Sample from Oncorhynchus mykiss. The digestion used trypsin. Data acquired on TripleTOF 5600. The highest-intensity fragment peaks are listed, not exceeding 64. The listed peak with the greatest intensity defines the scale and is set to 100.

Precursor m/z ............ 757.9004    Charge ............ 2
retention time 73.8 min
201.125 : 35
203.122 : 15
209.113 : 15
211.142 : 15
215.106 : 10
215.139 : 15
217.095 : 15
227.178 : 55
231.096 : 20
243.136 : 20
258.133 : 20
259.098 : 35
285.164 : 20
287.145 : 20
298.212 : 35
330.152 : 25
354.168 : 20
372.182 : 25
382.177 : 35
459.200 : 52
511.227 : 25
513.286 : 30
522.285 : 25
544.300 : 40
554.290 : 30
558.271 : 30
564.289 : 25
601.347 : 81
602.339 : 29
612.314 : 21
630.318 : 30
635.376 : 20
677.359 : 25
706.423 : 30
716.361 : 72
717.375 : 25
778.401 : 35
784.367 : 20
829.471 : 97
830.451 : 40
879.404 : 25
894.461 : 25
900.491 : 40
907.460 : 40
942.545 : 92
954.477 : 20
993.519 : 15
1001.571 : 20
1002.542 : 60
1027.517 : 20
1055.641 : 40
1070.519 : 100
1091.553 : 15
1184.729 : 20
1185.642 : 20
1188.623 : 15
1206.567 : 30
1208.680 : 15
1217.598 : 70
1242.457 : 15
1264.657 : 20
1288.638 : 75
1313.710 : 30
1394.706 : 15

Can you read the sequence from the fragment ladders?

With m/z 757.9004 and charge 2+, the precursor has a neutral mass of 1513.786 Da.

From the C-terminus, the y series, with water plus one proton (19.018) as its origin:
y(n) 564.289: +545.271 = an unresolved gap
y(n) 677.359: +113.070 = L/I
y(n) 778.401: +101.042 = T
y(n) 907.460: +129.059 = E
y(n) 1070.519: +163.059 = Y
y(n) 1217.598: +147.079 = F
y(n) 1288.638: +71.040 = A
End of the y ladder to MH+: 226.16 = tentatively L/I + L/I

b ions: N-terminus first, starting mass one proton (1.007):
b2 227.178: +226.171 = tentatively L/I + L/I
b3 298.212: +71.034 = A

That gives <226.171>AFYETL<545.271>; these steps do not settle the rest. Any L could be I.

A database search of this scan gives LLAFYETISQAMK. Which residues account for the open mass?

LL accounts for the 226.171 gap (calc. 226.168).
SQAMK accounts for the 545.271 gap (calc. 545.263).
The peptide's calculated mass is 1513.785 Da.

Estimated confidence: 99%
Matched peaks: {"227.178": "b2", "298.212": "b3", "382.177": "AFY internal", "564.289": "y5", "677.359": "y6", "778.401": "y7", "907.460": "y8", "1070.519": "y9", "1217.598": "y10", "1288.638": "y11"}